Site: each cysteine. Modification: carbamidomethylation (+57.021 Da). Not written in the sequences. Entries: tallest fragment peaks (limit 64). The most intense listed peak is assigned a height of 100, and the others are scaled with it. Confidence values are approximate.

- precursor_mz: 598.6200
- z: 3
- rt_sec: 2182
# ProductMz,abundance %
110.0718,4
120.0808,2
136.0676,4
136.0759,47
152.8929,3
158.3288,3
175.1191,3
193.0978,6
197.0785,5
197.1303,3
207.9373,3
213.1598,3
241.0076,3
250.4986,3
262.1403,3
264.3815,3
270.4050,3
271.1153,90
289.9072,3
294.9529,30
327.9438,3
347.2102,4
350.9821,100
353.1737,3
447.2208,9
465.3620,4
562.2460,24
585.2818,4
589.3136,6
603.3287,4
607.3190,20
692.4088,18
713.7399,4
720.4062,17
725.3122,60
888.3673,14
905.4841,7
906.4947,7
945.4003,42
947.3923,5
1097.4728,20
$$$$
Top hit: VLHQELQGYYDNADK as its M+1 isotope
Match confidence: 90%
PTMs: none; Molecular formula: C79H117N21O27; Protein: Angiomotin-like protein 1 (AMOTL1, Q8IY63); Position in protein: 454-468; Taxon: Homo sapiens; Precursor neutral mass: 1792.838 Da (M+1 peak); Residues whose order the peaks leave open: V1-L2, H3-E5, N12-A13, D14-K15
Peak identities: imm H 110.0718, imm Y 136.0759, b2 213.1598, y2 262.1403, y4 447.2208, y5 562.2460, b5-H2O 589.3136, b5 607.3190, a6 692.4088, b6 720.4062, y6 725.3122, y7 888.3673, b8 905.4841, b8 isotope 906.4947, y8 945.4003

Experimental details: The analysed material came from Homo sapiens. Protease: trypsin. For these spectra the fragmentation method was HCD.